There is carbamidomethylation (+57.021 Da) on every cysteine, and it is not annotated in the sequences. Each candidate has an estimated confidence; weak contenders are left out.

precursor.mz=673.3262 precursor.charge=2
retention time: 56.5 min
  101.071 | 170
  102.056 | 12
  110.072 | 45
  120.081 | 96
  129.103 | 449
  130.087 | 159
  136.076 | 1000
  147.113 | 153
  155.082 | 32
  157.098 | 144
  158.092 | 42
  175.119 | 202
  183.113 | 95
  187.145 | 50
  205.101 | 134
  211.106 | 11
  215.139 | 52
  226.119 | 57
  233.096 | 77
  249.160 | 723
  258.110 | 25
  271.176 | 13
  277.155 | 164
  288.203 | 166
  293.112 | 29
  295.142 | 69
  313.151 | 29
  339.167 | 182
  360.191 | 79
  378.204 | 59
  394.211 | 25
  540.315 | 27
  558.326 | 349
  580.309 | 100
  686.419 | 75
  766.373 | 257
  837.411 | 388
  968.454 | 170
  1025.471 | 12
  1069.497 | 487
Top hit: YITMAGEYELR (almost certain, 99%)
Theoretical neutral mass: 1344.6384 Da
Precursor error: -0.4 ppm
Bond coverage: 7 of 10
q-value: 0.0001
Peak identities:
102.056 → imm. E
136.076 → imm. Y
158.092 → y1-NH3
175.119 → y1
187.145 → int. IT-CO
205.101 → int. TM-CO
215.139 → int. IT
233.096 → int. TM
249.160 → a2
258.110 → int. AGE
271.176 → y2-NH3
277.155 → b2
288.203 → y2
293.112 → int. EY
360.191 → b3-H2O
378.204 → b3
580.309 → y4
766.373 → y6
837.411 → y7
968.454 → y8
1069.497 → y9

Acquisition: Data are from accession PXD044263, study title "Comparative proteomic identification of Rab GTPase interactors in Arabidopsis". The sample material stems from Arabidopsis thaliana. Experimental condition: strain: Col-0; material: roots; treatment: naphthyl acetic acid; dose: 5 µM; time: 3 days after treatment (17 days growth); medium: 0.3x Murashige and Skoog, 1% sucrose, liquid; extract: anti-GFP co-immunoprecipitation of crosslinked microsomes. Digestion enzyme: trypsin. Measurements were performed with Q Exactive as the instrument.